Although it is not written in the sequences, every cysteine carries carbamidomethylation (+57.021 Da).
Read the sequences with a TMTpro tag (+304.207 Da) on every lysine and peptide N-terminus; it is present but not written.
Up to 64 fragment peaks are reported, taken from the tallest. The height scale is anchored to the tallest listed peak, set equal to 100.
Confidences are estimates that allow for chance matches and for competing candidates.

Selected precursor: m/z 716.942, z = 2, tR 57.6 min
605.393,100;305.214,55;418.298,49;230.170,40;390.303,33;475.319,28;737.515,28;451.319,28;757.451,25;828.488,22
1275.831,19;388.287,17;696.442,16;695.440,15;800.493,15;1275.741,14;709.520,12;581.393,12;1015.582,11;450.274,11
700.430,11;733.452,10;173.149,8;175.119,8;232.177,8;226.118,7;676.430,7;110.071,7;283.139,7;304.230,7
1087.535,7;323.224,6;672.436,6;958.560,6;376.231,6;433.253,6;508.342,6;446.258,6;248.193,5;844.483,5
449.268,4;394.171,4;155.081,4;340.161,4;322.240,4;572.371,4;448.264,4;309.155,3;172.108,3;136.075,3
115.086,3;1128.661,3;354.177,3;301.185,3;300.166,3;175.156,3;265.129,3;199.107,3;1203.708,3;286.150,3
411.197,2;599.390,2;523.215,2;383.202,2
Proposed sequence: LGPQGAPGK, 50%; IGPQGAPGK, 50%
I/L variants: identical fragment masses.
Neutral mass: 1431.869 Da
Explained peaks (best match): y3+ at 605.393, whole tag at 305.214, b1+ at 418.298, a1+ at 390.303, b2+ at 475.319, y1+ at 451.319, b5+ at 757.451, b6+ at 828.488, a6+ at 800.493, y8+ at 1015.582, b4+ at 700.430, y5+ at 733.452, PQ internal at 226.118, y4+ at 676.430, GPQ internal at 283.139, a4+ at 672.436, y7+ at 958.560, y2+ at 508.342, y6-NH3+ at 844.483, GP internal at 155.081, GPQG internal at 340.161, b3+ at 572.371, PQGA internal at 354.177

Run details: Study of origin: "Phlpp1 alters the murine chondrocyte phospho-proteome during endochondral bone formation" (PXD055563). organism=Mus musculus. Experimental condition: material: chondrocytes; extract: total protein (unenriched); fraction: 01. Enzyme: trypsin. Data acquired on Orbitrap Fusion Lumos.